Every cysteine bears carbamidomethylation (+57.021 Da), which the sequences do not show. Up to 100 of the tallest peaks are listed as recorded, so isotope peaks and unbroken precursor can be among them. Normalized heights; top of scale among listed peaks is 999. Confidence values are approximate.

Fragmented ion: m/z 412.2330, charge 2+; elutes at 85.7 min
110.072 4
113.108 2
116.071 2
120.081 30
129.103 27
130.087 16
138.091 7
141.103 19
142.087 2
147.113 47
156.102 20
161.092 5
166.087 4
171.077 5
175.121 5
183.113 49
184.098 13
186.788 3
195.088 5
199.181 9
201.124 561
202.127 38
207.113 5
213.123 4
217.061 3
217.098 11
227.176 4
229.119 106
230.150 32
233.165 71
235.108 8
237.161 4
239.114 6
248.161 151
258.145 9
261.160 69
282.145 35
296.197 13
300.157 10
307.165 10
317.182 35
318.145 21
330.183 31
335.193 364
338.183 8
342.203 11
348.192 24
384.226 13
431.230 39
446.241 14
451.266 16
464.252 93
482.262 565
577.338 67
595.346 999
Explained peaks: {"147.113": "y1", "248.161": "y2", "335.193": "y3", "482.262": "y4", "595.346": "y5", "229.119": "b2", "342.203": "b3", "129.103": "y1-18", "130.087": "y1-17", "230.150": "y2-18", "317.182": "y3-18", "464.252": "y4-18", "577.338": "y5-18", "201.124": "a2", "199.181": "LL-28 internal", "207.113": "FS-28 internal", "217.098": "FS-18 internal", "227.176": "LL internal", "233.165": "LF-28 internal", "235.108": "FS internal", "261.160": "LF internal", "330.183": "LFS-18 internal", "348.192": "LFS internal", "120.081": "Imm-F", "202.127": "a2 M+1"}
Assignment: DLLFSTK
Confidence: 0.99
Runners-up: -
Formula: C38H62N8O12 | Intensity explained: 91% | Backbone bonds with an ion: 5 of 6 | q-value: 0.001 | Observed mass: 822.451 Da | Order not fixed by the main ion series: D1-L2

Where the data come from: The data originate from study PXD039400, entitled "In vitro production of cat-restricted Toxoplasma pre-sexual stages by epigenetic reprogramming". The study's record names Homo sapiens and Toxoplasma gondii RH. Peptides were generated by digestion with trypsin. Instrument used: Q Exactive HF.